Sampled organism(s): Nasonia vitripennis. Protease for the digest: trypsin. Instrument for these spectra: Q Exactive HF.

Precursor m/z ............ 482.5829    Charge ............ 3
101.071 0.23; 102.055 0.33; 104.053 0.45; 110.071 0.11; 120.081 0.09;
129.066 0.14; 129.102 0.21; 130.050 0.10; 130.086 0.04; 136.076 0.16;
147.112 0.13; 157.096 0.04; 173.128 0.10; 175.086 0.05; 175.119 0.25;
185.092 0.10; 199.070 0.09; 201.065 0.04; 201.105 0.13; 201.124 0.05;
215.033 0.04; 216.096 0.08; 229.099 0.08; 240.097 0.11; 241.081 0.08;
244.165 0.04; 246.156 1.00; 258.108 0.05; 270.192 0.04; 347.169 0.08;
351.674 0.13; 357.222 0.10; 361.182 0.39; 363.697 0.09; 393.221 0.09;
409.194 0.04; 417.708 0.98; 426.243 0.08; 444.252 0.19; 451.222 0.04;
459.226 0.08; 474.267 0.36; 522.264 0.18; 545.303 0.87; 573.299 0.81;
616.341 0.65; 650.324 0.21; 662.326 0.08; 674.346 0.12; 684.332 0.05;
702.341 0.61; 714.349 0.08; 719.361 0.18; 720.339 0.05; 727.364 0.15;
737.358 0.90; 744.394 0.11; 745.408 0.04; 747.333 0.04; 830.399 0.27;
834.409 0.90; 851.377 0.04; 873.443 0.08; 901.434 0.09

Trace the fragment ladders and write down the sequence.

The precursor appears at m/z 482.5829 with charge 3+; its neutral mass is 1444.727 Da.

Take water plus a proton (19.018) as the start and read the y series from the C-terminus:
y1 175.119: +156.101 = R
y2 246.156: +71.037 = A
y3 361.182: +115.026 = D
y4 474.267: +113.085 = L/I
y5 545.303: +71.036 = A
y6 616.341: +71.038 = A
y7 744.394: +128.053 = Q
y8 873.443: +129.049 = E
Subtract the last y ion from the whole peptide (MH+): 572.29 = unidentified residues

For the b series, read from the N-terminus and start from a proton (1.007):
b2 270.192: +269.185 = perhaps L/I + R (order unknown)
b3 357.222: +87.030 = S
b4 444.252: +87.030 = S
b5 573.299: +129.047 = E
b6 702.341: +129.042 = E
b7 830.399: +128.058 = Q
b8 901.434: +71.035 = A

Reading, N- to C-terminus: [269.185 Da]SSEEQAALDAR (unresolved stretches are given as masses). Each L may be isoleucine.

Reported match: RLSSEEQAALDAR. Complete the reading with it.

269.185 Da is RL, whose residues add up to 269.185.
Calculated mass 1444.727 Da; observed 1444.727 Da.

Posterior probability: 0.99
Matched peaks:
- Q immonium, 101.071
- E immonium, 102.055
- LS-28 internal, 173.128
- y1, 175.119
- LS internal, 201.124
- EQ-18 internal, 240.097
- y2, 246.156
- EQ internal, 258.108
- b2, 270.192
- b6^2+, 351.674
- b3, 357.222
- y3, 361.182
- y7-18^2+, 363.697
- b4-18, 426.243
- b4, 444.252
- b8^2+, 451.222
- y4, 474.267
- y5, 545.303
- b5, 573.299
- y6, 616.341
- a6, 674.346
- b6-18, 684.332
- b6, 702.341
- y7, 744.394
- b7, 830.399
- y8, 873.443
- b8, 901.434